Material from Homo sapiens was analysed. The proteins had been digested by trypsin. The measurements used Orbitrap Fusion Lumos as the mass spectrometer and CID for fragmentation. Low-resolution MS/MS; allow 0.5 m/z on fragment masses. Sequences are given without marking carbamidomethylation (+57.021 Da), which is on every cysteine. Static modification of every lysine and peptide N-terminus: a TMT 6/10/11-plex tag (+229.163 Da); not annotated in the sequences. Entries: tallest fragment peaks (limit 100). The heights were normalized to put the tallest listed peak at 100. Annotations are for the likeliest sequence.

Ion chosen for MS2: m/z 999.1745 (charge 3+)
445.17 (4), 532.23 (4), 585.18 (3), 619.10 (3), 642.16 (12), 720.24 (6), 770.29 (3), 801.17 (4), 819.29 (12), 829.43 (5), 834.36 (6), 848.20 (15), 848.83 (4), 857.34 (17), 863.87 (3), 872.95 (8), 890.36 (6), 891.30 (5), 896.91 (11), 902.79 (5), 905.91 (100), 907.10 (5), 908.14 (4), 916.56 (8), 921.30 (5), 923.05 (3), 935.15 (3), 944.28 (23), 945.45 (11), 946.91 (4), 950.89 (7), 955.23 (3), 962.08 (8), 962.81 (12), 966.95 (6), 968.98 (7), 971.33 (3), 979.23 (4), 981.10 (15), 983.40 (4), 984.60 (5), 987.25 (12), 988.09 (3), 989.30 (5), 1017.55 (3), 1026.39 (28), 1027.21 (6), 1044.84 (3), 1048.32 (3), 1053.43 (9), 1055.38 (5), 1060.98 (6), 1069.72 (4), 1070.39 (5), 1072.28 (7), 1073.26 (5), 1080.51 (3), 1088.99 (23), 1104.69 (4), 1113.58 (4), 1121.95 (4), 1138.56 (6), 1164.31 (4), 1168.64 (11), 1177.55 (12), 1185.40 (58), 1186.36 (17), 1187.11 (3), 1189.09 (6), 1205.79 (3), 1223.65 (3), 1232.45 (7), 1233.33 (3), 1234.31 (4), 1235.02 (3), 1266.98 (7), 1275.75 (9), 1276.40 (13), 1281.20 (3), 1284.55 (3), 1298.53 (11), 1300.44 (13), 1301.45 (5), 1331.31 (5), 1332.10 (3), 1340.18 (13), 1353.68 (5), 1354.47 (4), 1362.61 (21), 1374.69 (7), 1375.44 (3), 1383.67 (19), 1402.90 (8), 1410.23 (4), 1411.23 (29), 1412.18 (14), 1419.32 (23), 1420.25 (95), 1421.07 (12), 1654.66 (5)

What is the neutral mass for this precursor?
Neutral mass: 2994.502 Da; formula: (m/z − 1.00728) × 3.

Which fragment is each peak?
y5 at 585.18, y6 +G at 642.16, y7 +Q at 770.29, y8 +S at 857.34, y9 +S at 944.28, y10 +Q at 1072.28, y11 +L at 1185.40, y12 +D at 1300.44, y13^2+ +K at 829.43, y14^2+ +S at 872.95, y15^2+ +S at 916.56, y17^2+ +NC at 1053.43, y18^2+ +A at 1088.99, y19^2+ +V at 1138.56, y20^2+ +T at 1189.09, y21^2+ +S at 1232.45, y22^2+ +S at 1276.40, y23^2+ +Q at 1340.18, b2 +SQ at 445.17, b3 +S at 532.23, b4 +S at 619.10, b5 +T at 720.24, b6 +V at 819.29, b7 +A at 890.36, b9 +NC at 1164.31, b12^2+ +SSK at 848.20, b13^2+ +D at 905.91, b14^2+ +L at 962.81, b15^2+ +Q at 1026.39, b17^2+ +SS at 1113.58, b18^2+ +Q at 1177.55, b21^2+ +GGQ at 1298.53, b22^2+ +Q at 1362.61, b23^2+ +P at 1411.23, y10-NH3 at 1055.38, b13-H2O^2+ at 896.91, b18-H2O^2+ at 1168.64, b8-NH3 or y16-H2O^2+ at 987.25, y9 M+1 at 945.45, y10 M+1 at 1073.26, y11 M+1 at 1186.36, y12 M+1 at 1301.45

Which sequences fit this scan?
SQSSTVANCSSKDLQSSQGGQQPR
Probability correct: 99%
Competing matches: none